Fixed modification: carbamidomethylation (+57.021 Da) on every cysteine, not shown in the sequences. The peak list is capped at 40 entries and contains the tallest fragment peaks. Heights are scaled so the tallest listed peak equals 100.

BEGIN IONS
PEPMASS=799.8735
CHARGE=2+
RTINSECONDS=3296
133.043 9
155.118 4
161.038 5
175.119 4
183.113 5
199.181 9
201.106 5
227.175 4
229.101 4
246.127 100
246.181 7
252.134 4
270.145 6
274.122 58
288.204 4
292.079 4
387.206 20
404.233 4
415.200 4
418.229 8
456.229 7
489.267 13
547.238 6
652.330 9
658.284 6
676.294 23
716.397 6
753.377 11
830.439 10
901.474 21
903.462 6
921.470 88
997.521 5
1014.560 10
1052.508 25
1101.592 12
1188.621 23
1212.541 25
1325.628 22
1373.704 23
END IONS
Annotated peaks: 246.181 (y2), 418.229 (y4), 489.267 (y5), 652.330 (y6), 753.377 (y7), 921.470 (y9), 1052.508 (y10), 1212.541 (y11), 1325.628 (y12), 274.122 (b2), 387.206 (b3), 547.238 (b4), 903.462 (y9-H2O), 133.043 (a1), 246.127 (a2), 201.106 (internal-MP-CO), 229.101 (internal-MP), 252.134 (internal-PAT-H2O), 270.145 (internal-PAT), 292.079 (internal-CM)
Peptide: CILCMPATYAGDVK
Probability: 99%
Modifications: only the fixed ones
Elemental formula: C68H111N17O21S3
Monoisotopic mass: 1597.7303 Da
Mass error: +1.4 ppm
Share of listed intensity explained: 70%
Bond coverage: 9 of 13
Residues the ladder does not order: C1-I2, P6-A7, G11-D12, V13-K14
Likely also present: ILGQSSLANGIEEIR, 2+, precursor 800.44. Ions: 175.119 (y1), 227.175 (b2), 288.204 (y2), 716.397 (y6), 830.439 (y7), 901.474 (y8), 1014.560 (y9), 1101.592 (y10), 1188.621 (y11), 1373.704 (y13)

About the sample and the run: Protease: trypsin. Data were collected on Q Exactive.